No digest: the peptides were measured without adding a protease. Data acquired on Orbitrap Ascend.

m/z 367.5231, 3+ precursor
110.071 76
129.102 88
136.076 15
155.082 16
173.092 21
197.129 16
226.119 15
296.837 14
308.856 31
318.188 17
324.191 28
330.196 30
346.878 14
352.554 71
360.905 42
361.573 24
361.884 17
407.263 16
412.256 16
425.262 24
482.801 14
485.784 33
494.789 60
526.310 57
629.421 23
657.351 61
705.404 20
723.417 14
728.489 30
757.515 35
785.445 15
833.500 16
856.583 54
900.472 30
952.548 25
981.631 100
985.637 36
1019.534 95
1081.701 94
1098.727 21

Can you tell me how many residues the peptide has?
Number of residues: 9.

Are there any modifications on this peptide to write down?
None to report.

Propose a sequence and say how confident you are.
AEDKMTHRI
Reliability: 99%

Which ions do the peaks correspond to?
Imm-H at 110.071, a_2 at 173.092, y_3 at 425.262, y_4 at 526.310, y_5 at 657.351, y_6 at 785.445, y_7 at 900.472